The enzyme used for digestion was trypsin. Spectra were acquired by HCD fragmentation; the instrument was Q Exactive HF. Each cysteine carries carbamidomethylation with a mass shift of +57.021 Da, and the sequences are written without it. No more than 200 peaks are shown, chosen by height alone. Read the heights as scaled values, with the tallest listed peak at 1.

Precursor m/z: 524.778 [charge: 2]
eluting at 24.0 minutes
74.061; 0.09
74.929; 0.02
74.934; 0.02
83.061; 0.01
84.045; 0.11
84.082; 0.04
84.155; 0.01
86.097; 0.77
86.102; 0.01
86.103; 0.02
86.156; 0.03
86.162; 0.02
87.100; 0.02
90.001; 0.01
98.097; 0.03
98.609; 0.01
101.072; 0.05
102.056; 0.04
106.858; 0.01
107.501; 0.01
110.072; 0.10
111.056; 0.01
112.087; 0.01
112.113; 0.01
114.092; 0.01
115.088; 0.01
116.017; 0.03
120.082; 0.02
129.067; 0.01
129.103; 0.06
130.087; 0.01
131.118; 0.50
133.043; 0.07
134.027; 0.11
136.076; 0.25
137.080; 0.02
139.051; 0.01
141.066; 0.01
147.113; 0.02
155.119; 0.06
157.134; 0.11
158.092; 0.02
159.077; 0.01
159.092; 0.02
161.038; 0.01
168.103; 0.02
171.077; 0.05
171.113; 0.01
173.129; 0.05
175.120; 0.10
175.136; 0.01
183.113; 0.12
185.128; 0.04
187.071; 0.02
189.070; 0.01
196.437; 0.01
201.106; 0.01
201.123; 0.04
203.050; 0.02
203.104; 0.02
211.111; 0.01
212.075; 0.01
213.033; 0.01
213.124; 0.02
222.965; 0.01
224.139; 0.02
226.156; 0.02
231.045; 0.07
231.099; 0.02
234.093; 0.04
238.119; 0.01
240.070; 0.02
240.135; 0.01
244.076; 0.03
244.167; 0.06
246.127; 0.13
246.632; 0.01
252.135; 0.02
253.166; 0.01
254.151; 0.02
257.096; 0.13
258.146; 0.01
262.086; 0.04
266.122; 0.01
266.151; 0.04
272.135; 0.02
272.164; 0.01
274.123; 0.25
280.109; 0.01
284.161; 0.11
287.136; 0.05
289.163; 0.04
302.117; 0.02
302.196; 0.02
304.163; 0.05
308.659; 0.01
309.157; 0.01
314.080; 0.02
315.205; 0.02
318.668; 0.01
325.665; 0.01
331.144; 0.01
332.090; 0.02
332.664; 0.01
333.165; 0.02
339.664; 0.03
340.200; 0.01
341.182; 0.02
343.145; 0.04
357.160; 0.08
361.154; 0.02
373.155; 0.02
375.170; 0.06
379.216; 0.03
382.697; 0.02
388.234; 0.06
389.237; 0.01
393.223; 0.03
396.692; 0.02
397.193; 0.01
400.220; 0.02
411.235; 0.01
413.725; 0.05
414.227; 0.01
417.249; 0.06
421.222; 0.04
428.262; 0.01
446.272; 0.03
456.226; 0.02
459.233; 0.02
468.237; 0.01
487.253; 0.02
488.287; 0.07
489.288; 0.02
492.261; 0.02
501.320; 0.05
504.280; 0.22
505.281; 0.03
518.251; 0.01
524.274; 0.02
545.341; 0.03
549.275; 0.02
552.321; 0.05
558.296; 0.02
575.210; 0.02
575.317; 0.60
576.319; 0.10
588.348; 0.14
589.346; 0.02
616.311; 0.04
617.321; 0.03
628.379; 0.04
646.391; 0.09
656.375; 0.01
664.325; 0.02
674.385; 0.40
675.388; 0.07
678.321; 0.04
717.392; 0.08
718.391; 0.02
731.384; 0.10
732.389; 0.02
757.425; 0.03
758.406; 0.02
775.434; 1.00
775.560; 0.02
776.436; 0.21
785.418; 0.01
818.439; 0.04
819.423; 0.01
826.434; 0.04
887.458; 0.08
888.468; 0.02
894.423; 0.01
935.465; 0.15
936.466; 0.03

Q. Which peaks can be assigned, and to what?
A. 304.163 [y2 +RE], 417.249 [y3 +L], 504.280 [y4 +S], 575.317 [y5 +A], 674.385 [y6 +V], 775.434 [y7 +T], 935.465 [y8 +C], 468.237 [y8^2], 274.123 [b2 +LC], 375.170 [b3 +T], 287.136 [y2-17], 400.220 [y3-17], 487.253 [y4-17], 656.375 [y6-18], 757.425 [y7-18], 758.406 [y7-17], 379.216 [y7-18^2], 459.233 [y8-18^2], 357.160 [b3-18], 456.226 [b4-18], 246.127 [a2], 141.066 [internal-AS-18], 159.077 [internal-AS], 171.113 [internal-VA], 173.129 [internal-TV-28], 183.113 [internal-TV-18], 201.123 [internal-TV], 234.093 [internal-CT-28], 240.135 [internal-VAS-18], 244.076 [internal-CT-18], 254.151 [internal-TVA-18], 258.146 [internal-VAS], 262.086 [internal-CT], 272.164 [internal-TVA], 343.145 [internal-CTV-18], 361.154 [internal-CTV], 428.262 [internal-ASLR], 74.061 [immonium T], 84.045 [immonium E-18], 86.097 [immonium L/I], 102.056 [immonium E], 112.087 [immonium R-17], 133.043 [immonium C(cam)], 505.281 [y4 13C], 576.319 [y5 13C], 675.388 [y6 13C], 776.436 [y7 13C], 936.466 [y8 13C]

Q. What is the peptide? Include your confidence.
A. LCTVASLRE
Match probability: 99%
Competing matches: none found